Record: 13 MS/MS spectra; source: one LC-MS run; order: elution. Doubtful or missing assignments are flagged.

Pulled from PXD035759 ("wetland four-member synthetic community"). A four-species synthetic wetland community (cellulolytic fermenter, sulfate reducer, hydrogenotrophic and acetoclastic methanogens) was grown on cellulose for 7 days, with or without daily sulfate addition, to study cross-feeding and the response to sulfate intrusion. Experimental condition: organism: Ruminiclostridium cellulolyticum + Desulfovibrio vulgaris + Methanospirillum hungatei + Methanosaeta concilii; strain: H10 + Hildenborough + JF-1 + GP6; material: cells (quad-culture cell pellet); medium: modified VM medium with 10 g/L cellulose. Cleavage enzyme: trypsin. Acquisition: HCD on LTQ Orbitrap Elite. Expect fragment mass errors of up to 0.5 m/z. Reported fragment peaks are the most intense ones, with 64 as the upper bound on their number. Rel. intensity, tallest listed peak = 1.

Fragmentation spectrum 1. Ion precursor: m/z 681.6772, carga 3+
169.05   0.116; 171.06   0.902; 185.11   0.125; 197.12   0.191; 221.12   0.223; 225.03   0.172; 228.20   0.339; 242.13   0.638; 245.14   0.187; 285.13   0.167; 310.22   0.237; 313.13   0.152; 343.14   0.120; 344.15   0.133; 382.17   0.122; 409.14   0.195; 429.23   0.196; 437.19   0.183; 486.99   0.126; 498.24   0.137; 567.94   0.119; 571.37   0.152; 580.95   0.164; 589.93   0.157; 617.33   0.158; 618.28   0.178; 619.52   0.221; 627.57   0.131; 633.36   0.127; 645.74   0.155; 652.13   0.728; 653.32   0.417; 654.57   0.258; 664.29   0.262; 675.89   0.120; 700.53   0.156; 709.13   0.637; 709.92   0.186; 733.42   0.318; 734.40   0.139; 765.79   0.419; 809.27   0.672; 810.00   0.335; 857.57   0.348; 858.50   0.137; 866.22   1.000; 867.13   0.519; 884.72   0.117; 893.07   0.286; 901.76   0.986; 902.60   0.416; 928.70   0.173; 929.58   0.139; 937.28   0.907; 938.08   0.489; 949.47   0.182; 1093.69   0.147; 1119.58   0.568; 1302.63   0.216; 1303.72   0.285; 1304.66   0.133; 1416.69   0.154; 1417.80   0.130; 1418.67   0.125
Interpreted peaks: 310.22 y2 | 733.42 y5 | 1302.63 y10 | 652.13 y10++ | 1416.69 y11 | 709.13 y11++ | 765.79 y12++ | 809.27 y13++ | 866.22 y14++ | 901.76 y15++ | 937.28 y16++ | 171.06 b2 | 242.13 b3 | 313.13 b4 | 618.28 y4-H2O | 409.14 b5-H2O | 675.89 p-H2O+++ | 734.40 y5 isotope | 1417.80 y11 isotope
Peptide: GLAANSINPNTKEPYYYK, 0.99

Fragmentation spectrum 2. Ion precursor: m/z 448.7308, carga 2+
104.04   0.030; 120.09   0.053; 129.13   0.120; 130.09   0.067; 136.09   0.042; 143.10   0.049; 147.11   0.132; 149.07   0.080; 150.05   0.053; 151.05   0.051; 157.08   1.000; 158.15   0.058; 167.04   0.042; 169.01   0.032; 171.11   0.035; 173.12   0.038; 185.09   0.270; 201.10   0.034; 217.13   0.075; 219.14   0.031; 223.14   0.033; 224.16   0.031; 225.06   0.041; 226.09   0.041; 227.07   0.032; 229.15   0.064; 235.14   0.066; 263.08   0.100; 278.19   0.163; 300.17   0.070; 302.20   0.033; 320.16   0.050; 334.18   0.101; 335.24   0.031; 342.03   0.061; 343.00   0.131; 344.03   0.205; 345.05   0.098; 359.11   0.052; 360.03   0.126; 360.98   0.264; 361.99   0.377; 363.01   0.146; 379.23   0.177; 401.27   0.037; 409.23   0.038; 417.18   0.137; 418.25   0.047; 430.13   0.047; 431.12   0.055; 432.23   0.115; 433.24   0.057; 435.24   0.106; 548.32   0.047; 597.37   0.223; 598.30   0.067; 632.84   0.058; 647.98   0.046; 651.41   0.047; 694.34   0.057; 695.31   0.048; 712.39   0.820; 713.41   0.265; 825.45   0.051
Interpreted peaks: 147.11 y1 | 278.19 y2 | 379.23 y3 | 597.37 y5 | 712.39 y6 | 825.45 y7 | 185.09 b2 | 300.17 b3 | 129.13 y1-H2O | 432.23 y4-H2O | 694.34 y6-H2O | 157.08 a2 | 104.04 imm(M) | 120.09 imm(F) | 598.30 y5 isotope | 713.41 y6 isotope
Peptide: ALDFATMK, 0.99

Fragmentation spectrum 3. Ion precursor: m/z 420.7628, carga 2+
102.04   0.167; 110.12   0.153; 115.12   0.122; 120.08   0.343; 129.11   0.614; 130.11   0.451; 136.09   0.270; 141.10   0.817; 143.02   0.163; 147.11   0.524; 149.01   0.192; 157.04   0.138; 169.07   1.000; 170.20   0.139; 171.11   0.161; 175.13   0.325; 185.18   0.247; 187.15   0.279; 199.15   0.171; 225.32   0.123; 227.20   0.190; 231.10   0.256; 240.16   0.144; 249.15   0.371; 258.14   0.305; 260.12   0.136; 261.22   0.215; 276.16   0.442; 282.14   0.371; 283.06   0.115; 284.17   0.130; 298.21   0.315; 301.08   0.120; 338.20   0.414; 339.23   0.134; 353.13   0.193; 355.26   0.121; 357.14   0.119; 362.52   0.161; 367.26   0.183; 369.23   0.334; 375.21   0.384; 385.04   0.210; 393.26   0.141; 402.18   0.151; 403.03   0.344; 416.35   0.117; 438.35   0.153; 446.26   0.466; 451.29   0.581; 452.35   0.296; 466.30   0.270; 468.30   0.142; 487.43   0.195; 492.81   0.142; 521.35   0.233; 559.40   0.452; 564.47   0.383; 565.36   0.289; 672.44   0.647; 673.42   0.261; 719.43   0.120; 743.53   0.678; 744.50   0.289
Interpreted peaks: 147.11 y1 | 276.16 y2 | 375.21 y3 | 446.26 y4 | 559.40 y5 | 672.44 y6 | 743.53 y7 | 169.07 b2 | 282.14 b3 | 466.30 b5 | 129.11 y1-H2O | 141.10 a2 | 438.35 a5 | 673.42 y6 isotope | 744.50 y7 isotope
Peptide: PALIAVEK, 0.99

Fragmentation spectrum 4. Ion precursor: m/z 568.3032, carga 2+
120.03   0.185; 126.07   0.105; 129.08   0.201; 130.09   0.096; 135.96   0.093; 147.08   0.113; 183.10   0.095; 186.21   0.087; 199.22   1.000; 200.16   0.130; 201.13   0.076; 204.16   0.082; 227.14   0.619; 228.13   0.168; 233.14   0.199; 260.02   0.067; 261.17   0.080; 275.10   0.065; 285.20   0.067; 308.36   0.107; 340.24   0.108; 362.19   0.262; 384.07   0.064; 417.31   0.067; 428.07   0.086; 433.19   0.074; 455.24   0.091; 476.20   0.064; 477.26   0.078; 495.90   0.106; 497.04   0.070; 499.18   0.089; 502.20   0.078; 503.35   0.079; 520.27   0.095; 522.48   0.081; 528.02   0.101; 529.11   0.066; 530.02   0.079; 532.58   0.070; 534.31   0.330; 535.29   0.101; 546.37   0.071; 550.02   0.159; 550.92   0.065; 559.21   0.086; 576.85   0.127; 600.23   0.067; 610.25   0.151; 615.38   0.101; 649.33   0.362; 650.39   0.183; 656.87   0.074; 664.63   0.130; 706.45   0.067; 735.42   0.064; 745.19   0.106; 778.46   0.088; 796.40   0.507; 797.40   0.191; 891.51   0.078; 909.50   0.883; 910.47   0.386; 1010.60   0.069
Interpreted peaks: 147.08 y1 | 204.16 y2 | 275.10 y3 | 362.19 y4 | 477.26 y5 | 534.31 y6 | 649.33 y7 | 796.40 y8 | 909.50 y9 | 455.24 y9++ | 227.14 b2 | 340.24 b3 | 129.08 y1-H2O | 186.21 y2-H2O | 891.51 y9-H2O | 199.22 a2 | 559.21 p-H2O++ | 120.03 imm(F) | 535.29 y6 isotope | 650.39 y7 isotope | 797.40 y8 isotope | 910.47 y9 isotope
Peptide: LILFDGN(+0.98)SAGK, 0.98

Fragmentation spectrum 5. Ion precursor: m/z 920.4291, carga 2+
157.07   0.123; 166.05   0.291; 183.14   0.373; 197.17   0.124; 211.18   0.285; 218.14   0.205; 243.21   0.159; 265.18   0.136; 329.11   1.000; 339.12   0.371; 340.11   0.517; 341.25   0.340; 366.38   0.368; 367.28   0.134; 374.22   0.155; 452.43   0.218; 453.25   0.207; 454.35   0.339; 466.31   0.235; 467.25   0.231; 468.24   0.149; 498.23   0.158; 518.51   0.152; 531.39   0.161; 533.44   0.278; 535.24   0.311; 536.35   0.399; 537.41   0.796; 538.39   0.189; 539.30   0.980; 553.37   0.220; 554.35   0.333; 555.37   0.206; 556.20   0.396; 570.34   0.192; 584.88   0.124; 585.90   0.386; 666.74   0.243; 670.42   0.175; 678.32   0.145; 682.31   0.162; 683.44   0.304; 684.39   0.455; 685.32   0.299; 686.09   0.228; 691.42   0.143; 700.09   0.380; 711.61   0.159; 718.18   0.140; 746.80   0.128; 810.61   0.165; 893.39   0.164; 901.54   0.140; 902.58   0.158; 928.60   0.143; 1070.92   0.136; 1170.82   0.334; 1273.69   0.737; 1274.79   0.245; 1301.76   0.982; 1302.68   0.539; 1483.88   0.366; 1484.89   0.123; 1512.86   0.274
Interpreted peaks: 166.05 y1 | 329.11 y2 | 539.30 y4 | 670.42 y5 | 243.21 b4 | 498.23 b6 | 928.60 b10 | 585.90 b13++ | 1301.76 b14 | 700.09 b15++ | 1302.68 b14 isotope
Peptide: AGGGVRPGFEGGQMPLYM(+15.99), 0.90

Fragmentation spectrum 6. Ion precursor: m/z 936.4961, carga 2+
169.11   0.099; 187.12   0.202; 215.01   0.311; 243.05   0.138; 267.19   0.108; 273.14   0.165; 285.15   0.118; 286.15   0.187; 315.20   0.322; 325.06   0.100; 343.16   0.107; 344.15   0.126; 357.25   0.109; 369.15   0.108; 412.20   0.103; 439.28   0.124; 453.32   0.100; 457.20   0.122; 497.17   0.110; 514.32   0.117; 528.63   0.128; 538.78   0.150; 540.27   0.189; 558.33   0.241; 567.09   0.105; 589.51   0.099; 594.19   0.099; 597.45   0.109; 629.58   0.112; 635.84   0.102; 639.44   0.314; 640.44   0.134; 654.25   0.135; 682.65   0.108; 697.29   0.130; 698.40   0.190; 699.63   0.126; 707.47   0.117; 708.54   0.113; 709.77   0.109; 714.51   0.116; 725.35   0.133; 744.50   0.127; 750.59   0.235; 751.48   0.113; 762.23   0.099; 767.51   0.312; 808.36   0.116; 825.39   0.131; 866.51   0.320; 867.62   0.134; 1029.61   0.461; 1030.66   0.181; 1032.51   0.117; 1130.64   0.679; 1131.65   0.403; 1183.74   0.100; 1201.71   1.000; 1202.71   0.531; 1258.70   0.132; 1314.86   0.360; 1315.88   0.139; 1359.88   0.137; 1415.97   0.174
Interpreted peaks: 315.20 y3 | 639.44 y6 | 767.51 y7 | 866.51 y8 | 1029.61 y9 | 1130.64 y10 | 1201.71 y11 | 1314.86 y12 | 1415.97 y13 | 215.01 b2 | 286.15 b3 | 343.16 b4 | 457.20 b5 | 558.33 b6 | 1183.74 y11-H2O | 439.28 b5-H2O | 540.27 b6-H2O | 725.35 b8-NH3 | 825.39 b9-H2O | 187.12 a2 | 714.51 a8 | 640.44 y6 isotope | 867.62 y8 isotope | 1030.66 y9 isotope | 1131.65 y10 isotope | 1202.71 y11 isotope | 1315.88 y12 isotope
Peptide: DVAGNTLATYVQD(-18.01)VKPAK, 0.70

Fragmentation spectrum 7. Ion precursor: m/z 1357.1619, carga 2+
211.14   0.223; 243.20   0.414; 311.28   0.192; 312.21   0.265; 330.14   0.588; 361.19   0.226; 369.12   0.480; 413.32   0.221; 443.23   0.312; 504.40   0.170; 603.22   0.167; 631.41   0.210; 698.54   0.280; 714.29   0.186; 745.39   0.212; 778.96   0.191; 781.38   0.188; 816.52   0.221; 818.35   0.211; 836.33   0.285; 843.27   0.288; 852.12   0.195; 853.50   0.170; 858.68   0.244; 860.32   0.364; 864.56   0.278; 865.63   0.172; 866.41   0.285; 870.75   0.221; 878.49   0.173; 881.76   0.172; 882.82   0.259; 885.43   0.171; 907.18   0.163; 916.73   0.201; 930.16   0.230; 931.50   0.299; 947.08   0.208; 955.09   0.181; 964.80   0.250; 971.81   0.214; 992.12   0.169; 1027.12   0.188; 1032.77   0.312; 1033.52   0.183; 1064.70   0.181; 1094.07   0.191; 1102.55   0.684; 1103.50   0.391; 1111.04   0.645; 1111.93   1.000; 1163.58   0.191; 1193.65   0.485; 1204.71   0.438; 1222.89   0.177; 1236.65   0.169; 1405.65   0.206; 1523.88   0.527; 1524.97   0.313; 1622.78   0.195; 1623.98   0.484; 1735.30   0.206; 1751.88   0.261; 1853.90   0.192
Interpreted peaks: 361.19 y3 | 631.41 y6 | 745.39 y7 | 816.52 y8 | 931.50 y9 | 1032.77 y10 | 1204.71 y12 | 603.22 y12++ | 1523.88 y14 | 1622.78 y15 | 1751.88 y16 | 1111.04 y21++ | 243.20 b2 | 330.14 b3 | 1405.65 y13-NH3 | 312.21 b3-H2O | 843.27 b8-H2O | 1524.97 y14 isotope
Peptide: LESYPLGTTEVTW(+31.99)TATDANGNVITK, 0.90

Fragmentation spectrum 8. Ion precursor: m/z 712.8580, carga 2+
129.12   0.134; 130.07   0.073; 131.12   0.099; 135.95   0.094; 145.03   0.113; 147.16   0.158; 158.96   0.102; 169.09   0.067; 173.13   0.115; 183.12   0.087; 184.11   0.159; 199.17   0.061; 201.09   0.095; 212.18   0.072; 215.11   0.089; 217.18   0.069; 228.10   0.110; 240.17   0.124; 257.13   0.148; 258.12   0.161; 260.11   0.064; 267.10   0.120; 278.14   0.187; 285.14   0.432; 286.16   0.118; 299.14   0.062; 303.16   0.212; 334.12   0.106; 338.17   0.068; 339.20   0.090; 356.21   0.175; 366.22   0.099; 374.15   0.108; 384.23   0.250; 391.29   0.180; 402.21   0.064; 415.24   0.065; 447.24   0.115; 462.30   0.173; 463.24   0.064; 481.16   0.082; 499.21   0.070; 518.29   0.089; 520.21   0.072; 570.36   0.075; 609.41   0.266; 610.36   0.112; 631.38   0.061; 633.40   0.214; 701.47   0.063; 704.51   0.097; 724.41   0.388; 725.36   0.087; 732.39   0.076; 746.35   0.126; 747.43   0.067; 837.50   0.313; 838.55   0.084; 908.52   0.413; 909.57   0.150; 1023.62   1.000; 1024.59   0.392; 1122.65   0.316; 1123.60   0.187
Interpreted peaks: 147.16 y1 | 278.14 y2 | 391.29 y3 | 462.30 y4 | 609.41 y5 | 724.41 y6 | 837.50 y7 | 908.52 y8 | 1023.62 y9 | 1122.65 y10 | 145.03 b2 | 303.16 b4 | 402.21 b5 | 701.47 b8 | 129.12 y1-H2O | 260.11 y2-H2O | 184.11 b3-H2O | 285.14 b4-H2O | 384.23 b5-H2O | 499.21 b6-H2O | 570.36 b7-H2O | 463.24 y4 isotope | 610.36 y5 isotope | 725.36 y6 isotope | 838.55 y7 isotope | 909.57 y8 isotope | 1024.59 y9 isotope | 1123.60 y10 isotope
Peptide: GSGTVDAIDFALMK, 0.99

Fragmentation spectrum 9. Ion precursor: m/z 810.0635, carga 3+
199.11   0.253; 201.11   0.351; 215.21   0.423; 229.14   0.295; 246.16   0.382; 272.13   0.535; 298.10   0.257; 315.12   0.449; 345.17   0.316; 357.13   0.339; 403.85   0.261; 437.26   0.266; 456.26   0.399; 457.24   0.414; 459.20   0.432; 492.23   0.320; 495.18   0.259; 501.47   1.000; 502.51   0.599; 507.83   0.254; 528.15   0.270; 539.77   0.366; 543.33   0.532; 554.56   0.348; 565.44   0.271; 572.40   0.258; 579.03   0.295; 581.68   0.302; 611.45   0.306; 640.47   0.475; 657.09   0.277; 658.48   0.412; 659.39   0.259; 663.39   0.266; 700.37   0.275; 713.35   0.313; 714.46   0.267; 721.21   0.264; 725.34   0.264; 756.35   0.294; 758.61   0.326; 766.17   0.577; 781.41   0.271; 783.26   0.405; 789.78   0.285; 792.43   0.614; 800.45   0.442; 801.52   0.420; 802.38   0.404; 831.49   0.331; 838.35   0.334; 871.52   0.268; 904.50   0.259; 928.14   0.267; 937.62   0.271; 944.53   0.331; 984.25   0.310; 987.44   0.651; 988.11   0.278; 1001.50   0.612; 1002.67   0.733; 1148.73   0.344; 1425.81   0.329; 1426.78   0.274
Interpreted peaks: 246.16 y2 | 543.33 y5 | 272.13 y5++ | 658.48 y6 | 904.50 y8 | 831.49 b7 | 1148.73 b10 | 229.14 y2-NH3 | 501.47 b9++ or y9++ | 713.35 y12++ or b12++ | 944.53 b8 or y16++ | 1001.50 y9 or b9 | 1425.81 y12 or b12
Peptide: DGRPLEYIGFYNPM(+15.99)VDPAEVK picked at isotope +2, 0.99

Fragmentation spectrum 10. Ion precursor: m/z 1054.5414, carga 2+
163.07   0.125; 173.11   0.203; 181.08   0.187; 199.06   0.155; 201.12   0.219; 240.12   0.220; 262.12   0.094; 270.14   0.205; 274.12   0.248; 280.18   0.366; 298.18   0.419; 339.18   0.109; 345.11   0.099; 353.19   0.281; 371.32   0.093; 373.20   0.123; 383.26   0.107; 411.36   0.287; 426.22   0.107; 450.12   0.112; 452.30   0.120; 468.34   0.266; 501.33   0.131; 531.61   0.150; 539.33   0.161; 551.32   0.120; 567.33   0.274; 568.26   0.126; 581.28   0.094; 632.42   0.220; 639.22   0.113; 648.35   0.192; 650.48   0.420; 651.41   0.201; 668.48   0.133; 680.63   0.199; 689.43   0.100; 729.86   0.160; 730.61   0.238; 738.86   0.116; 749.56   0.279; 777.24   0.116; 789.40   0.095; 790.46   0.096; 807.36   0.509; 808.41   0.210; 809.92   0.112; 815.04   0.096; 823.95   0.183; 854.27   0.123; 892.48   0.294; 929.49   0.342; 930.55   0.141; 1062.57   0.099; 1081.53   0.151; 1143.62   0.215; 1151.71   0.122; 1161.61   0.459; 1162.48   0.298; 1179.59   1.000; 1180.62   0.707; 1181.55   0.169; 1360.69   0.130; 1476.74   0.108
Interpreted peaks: 163.07 y2 | 262.12 y3 | 632.42 y7 | 929.49 y10 | 274.12 b3 | 373.20 b4 | 501.33 b5 | 648.35 b6 | 892.48 b8 | 1179.59 b11 | 689.43 b13++ | 1476.74 b14 | 738.86 b14++ | 823.95 b16++ | 1062.57 b10-H2O | 1161.61 b11-H2O | 1360.69 b13-NH3 | 930.55 y10 isotope | 1162.48 b11-H2O isotope | 1180.62 b11 isotope
Peptide: SDAVKFEDSTVPTVLGVTVSG, 0.99

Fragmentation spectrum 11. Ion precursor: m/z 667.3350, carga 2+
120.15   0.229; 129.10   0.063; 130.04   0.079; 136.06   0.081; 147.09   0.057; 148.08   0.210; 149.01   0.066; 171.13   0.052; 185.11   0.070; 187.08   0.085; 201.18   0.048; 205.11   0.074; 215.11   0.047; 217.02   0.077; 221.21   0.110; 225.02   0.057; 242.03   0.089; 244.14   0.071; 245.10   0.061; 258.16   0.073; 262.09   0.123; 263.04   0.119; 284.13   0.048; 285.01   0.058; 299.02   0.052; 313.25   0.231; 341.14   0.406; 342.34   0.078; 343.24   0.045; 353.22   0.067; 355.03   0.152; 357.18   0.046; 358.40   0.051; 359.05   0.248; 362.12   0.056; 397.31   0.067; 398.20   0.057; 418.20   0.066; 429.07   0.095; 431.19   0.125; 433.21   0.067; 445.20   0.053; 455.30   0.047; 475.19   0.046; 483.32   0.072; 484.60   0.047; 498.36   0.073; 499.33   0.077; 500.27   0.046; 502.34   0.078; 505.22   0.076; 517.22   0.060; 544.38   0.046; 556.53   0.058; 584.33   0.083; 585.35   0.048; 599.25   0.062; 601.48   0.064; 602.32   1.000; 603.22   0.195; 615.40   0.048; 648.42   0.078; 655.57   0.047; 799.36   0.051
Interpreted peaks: 148.08 y1 | 205.11 y2 | 262.09 y3 | 418.20 y5 | 505.22 y6 | 602.32 y7 | 362.12 b3 | 130.04 y1-H2O | 187.08 y2-H2O | 244.14 y3-H2O | 584.33 y7-H2O | 431.19 b4-H2O | 544.38 b5-H2O | 603.22 y7 isotope
Peptide: FDVSIGLPSGVGGE, 0.99

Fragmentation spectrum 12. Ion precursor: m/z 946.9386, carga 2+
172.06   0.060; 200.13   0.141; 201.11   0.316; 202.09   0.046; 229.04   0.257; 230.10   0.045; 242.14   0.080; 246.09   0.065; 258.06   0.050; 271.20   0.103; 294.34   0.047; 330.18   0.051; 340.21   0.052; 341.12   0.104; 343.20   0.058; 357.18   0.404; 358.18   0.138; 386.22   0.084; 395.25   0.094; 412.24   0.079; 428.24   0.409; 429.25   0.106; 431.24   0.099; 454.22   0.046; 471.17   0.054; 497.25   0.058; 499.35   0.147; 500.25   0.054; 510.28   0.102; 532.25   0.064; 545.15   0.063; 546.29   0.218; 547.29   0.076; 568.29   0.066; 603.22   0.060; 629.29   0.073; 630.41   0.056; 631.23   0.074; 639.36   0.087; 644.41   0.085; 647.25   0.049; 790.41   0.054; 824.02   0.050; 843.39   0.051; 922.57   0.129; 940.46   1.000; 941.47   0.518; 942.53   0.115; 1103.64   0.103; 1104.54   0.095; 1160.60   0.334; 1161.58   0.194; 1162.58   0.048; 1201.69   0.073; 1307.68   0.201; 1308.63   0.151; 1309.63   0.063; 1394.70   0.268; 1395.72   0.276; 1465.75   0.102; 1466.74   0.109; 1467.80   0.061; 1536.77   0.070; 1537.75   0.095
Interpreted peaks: 294.34 y2 | 395.25 y3 | 510.28 y4 | 639.36 y5 | 843.39 y7 | 940.46 y8 | 1103.64 y9 | 1160.60 y10 | 1307.68 y11 | 1394.70 y12 | 1465.75 y13 | 1536.77 y14 | 229.04 b2 | 357.18 b3 | 428.24 b4 | 499.35 b5 | 790.41 b8 | 922.57 y8-H2O | 824.02 y15-H2O++ | 340.21 b3-NH3 | 568.29 b6-H2O | 201.11 a2 | 358.18 b3 isotope | 429.25 b4 isotope | 500.25 b5 isotope | 941.47 y8 isotope | 1161.58 y10 isotope | 1308.63 y11 isotope | 1395.72 y12 isotope | 1466.74 y13 isotope
Peptide: N(+0.98)IQAASFGYPGFEDTFK, 0.95

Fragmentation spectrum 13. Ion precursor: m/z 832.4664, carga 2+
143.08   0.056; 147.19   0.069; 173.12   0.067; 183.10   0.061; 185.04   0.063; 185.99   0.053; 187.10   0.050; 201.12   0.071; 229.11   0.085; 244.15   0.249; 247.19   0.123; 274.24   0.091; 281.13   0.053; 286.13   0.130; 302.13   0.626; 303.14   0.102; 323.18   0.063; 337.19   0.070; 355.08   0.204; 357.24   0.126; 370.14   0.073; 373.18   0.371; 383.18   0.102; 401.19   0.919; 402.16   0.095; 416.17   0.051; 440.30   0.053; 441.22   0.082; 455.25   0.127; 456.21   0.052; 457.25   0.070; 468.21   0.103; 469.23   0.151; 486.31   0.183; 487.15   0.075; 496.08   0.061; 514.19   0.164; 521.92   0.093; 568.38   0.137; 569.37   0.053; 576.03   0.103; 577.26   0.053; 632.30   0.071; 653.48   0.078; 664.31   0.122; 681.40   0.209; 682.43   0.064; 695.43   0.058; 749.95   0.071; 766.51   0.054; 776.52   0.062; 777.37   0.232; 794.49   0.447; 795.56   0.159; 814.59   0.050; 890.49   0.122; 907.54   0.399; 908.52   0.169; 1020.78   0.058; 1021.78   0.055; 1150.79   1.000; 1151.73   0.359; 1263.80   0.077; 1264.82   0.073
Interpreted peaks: 147.19 y1 | 244.15 y2 | 357.24 y3 | 1150.79 y10 | 576.03 y10++ | 1263.80 y11 | 632.30 y11++ | 173.12 b2 | 302.13 b3 | 401.19 b4 | 514.19 b5 | 383.18 b4-H2O | 274.24 a3 | 373.18 a4 | 486.31 a5 | 402.16 b4 isotope | 1151.73 y10 isotope | 1264.82 y11 isotope
Peptide: N(+0.98)GEVIPDNQLLLIPK, 0.98